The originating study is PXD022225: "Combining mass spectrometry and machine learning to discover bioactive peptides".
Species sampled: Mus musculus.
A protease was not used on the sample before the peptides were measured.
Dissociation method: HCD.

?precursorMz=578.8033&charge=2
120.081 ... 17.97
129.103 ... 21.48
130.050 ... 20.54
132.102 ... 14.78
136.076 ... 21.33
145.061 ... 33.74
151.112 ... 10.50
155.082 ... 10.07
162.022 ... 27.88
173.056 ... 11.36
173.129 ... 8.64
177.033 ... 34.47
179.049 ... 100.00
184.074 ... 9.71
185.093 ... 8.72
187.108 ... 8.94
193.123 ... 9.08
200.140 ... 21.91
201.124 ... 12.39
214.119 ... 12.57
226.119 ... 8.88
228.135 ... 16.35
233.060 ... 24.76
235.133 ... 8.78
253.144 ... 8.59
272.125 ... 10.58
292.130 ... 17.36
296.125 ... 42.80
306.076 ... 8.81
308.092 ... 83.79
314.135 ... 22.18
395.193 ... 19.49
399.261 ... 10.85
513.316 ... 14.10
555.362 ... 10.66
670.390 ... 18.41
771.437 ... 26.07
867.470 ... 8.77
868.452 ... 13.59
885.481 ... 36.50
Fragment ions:
- y1 +L, 132.10
- y4 +PGL, 399.26
- y5 +R, 555.36
- y6 +D, 670.39
- y7 +T, 771.44
- y8 +N, 885.48
- b2 +GD, 173.06
- b3 +V, 272.13
- y8-H2O, 867.47
- y8-NH3, 868.45
- a2, 145.06
Hits: {"GDVNTDRPGLL": "99%"}
Molecular formula: C48H81N15O18 | Calculated mass: 1155.5884 Da | Mass error: +3.1 ppm | Bond coverage: 7 of 10 | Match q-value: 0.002 | Protein: Acyl-CoA-binding protein (Dbi, P31786) | Protein's organism: Mus musculus